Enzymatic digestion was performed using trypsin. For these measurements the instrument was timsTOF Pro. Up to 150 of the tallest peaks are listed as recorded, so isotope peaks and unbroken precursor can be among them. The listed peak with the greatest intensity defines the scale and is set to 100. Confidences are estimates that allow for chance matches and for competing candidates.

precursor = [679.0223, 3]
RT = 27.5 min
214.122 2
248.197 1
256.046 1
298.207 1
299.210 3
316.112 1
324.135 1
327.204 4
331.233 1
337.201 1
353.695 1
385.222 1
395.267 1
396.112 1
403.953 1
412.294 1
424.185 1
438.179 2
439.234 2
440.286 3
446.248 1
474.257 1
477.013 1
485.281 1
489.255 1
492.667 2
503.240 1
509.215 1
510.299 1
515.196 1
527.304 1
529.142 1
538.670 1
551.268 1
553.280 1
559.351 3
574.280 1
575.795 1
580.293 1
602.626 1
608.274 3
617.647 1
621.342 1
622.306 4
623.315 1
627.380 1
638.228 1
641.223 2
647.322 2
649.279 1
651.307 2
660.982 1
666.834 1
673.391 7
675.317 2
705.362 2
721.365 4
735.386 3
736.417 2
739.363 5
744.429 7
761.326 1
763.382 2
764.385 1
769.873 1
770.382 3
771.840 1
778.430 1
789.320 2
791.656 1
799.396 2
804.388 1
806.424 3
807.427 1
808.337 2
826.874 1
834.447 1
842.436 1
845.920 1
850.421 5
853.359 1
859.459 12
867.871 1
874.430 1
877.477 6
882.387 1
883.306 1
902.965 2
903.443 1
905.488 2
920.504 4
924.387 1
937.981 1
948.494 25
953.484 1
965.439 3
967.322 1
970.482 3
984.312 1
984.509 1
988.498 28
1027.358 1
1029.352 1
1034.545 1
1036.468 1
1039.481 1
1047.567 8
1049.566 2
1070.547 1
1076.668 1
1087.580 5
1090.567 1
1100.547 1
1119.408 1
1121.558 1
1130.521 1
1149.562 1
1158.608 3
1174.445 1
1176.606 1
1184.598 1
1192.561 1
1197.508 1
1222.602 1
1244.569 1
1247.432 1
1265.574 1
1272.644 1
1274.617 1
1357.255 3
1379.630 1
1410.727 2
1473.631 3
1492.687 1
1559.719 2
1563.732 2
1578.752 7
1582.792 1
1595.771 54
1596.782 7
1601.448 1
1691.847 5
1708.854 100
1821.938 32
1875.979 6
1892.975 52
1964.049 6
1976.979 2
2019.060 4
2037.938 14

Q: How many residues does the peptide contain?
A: The peptide has 20 residues.

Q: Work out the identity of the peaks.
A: 214.122 b3; 299.210 a4; 327.204 b4; 331.233 y3; 337.201 y6 2+; 412.294 a5; 439.234 b9 2+; 440.286 b5; 559.351 y5; 580.293 b12-NH3 2+; 673.391 y6; 705.362 y13 2+; 744.429 y7; 769.873 y14 2+; 842.436 y8-NH3; 845.920 y16-H2O 2+; 859.459 y8; 902.965 y17-NH3 2+; 920.504 a10; 937.981 y18-H2O 2+; 948.494 b10; 970.482 y9-H2O; 988.498 y9; 1047.567 b11; 1070.547 y10-NH3; 1087.580 y10; 1158.608 y11; 1176.606 b12; 1272.644 y12; 1274.617 b13-NH3; 1578.752 y15-NH3; 1595.771 y15; 1596.782 y15 isotope; 1691.847 y16-NH3; 1708.854 y16; 1821.938 y17; 1875.979 y18-NH3; 1892.975 y18

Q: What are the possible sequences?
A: AAAILGEHNAVEDANLDLAK [99%]

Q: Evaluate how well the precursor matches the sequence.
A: The error is +3.4 ppm, given a calculated m/z of 679.0200.

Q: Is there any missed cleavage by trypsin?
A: None present.

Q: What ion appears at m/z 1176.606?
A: The peak at m/z 1176.606 comes from b12, that is, the first 12 residues (AAAILGEHNAVE), charge 1+.

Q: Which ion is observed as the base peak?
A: The peak at m/z 1708.854 is the ion y16, which here means the last 16 residues (LGEHNAVEDANLDLAK), charge 1+.